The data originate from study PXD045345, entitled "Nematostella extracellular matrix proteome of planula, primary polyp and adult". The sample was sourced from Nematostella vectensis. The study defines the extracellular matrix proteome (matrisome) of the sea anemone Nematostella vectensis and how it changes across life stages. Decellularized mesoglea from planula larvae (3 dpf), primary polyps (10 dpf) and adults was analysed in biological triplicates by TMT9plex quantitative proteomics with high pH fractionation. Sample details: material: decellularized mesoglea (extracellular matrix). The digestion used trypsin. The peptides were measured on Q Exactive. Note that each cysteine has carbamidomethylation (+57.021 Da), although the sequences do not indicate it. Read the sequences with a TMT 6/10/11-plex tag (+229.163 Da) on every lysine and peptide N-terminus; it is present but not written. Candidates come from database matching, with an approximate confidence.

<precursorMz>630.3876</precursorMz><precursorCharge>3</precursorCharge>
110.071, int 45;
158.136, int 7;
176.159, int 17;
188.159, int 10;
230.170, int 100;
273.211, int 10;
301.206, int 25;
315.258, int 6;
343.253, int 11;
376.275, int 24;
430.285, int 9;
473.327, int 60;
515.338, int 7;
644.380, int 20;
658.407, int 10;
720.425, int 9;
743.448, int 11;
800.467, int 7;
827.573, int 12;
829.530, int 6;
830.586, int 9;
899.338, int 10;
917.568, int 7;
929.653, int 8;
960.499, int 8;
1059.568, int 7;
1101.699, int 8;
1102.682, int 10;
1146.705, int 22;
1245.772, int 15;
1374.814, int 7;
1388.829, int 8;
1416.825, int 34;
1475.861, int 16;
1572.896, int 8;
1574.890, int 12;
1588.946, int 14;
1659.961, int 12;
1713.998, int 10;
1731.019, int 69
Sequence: ALTEVGCVKPK (99%)
Modified residues: only the fixed ones
Formula: C76[13C]12H152N17[15N]3O22S
Theoretical neutral mass: 1888.1424 Da
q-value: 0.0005
Protein's organism: Nematostella vectensis
Measured neutral mass: 1888.141 Da
Stretches of unproven order: none
Marked peaks: 230.170 [intact tag], 273.211 [a1], 301.206 [b1], 376.275 [y1], 473.327 [y2], 515.338 [b3], 644.380 [b4], 743.448 [b5], 800.467 [b6], 830.586 [y3], 929.653 [y4], 960.499 [b7], 1059.568 [b8], 1146.705 [y6], 1245.772 [y7], 1374.814 [y8], 1388.829 [a9], 1416.825 [b9], 1475.861 [y9], 1588.946 [y10]